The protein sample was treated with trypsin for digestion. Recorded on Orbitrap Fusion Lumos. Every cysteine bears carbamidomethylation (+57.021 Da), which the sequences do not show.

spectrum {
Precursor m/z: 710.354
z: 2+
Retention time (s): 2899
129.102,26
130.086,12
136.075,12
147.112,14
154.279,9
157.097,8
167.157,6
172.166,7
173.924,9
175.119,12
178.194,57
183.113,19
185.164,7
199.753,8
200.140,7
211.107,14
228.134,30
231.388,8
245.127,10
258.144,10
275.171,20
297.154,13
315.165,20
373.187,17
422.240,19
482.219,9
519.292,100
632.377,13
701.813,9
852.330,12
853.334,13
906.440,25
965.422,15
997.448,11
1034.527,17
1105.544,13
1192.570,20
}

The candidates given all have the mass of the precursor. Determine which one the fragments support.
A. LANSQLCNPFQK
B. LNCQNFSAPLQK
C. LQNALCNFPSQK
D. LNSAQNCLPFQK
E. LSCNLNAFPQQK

D fits best. Count the b and y ions that match: 6 for A, 4 for B, 2 for C, 9 for D and 2 for E.

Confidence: secure, 99%
Interpreted peaks: 129.102 y1-H2O | 130.086 y1-NH3 | 147.112 y1 | 200.140 a2 | 211.107 b2-NH3 | 228.134 b2 | 245.127 int. PF | 258.144 y2-NH3 | 275.171 y2 | 297.154 b3-H2O | 315.165 b3 | 373.187 int. PFQ | 422.240 y3 | 519.292 y4 | 632.377 y5 | 1105.544 y9 | 1192.570 y10